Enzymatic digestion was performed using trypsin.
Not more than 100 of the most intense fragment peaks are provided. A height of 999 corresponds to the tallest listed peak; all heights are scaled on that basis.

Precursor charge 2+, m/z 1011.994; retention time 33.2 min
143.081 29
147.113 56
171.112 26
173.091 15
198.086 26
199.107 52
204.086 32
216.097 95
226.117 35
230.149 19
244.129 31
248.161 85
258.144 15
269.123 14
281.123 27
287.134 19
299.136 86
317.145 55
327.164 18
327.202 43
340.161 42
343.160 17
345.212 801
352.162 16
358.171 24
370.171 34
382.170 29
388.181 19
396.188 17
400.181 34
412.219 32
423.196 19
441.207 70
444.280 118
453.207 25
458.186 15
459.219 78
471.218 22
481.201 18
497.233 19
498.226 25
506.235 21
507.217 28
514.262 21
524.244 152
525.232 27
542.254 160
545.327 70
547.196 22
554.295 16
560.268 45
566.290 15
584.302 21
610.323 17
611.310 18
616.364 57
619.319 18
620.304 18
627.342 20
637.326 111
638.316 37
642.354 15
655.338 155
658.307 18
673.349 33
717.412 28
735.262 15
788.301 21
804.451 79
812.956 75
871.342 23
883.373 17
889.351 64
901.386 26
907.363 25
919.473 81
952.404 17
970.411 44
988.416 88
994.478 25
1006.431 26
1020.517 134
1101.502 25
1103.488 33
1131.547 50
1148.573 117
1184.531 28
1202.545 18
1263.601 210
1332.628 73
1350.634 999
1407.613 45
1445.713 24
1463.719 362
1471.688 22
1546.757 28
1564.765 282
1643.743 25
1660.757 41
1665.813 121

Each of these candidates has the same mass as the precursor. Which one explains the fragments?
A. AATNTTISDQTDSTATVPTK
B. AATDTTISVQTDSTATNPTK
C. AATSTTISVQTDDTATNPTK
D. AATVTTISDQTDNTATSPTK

Answer: A
Matches (b and y ions) = 23 for A, 6 for B, 6 for C and 5 for D.

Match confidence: 99%
Peak labels:
y1: 147.113
y2: 248.161
y3: 345.212
y4: 444.280
y5: 545.327
y6: 616.364
y7: 717.412
y8: 804.451
y9: 919.473
y10: 1020.517
y11: 1148.573
y12: 1263.601
y13: 1350.634
y14: 1463.719
y15: 1564.765
y16: 1665.813
b2: 143.081
b3: 244.129
b4: 358.171
b5: 459.219
b6: 560.268
b7: 673.349
b14: 1407.613
y2-H2O: 230.149
y3-H2O: 327.202
y11-NH3: 1131.547
y13-H2O: 1332.628
y14-H2O: 1445.713
y15-H2O: 1546.757
b3-H2O: 226.117
b4-H2O: 340.161
b5-H2O: 441.207
b6-H2O: 542.254
b7-H2O: 655.338
b17-H2O: 1660.757
int. PT-CO: 171.112
int. AT: 173.091
int. TN-H2O: 198.086
int. PT: 199.107
int. TN: 216.097
int. ATN-H2O: 269.123
int. ATN: 287.134
int. TNT-H2O: 299.136
int. TNT: 317.145
int. ATNT: 388.181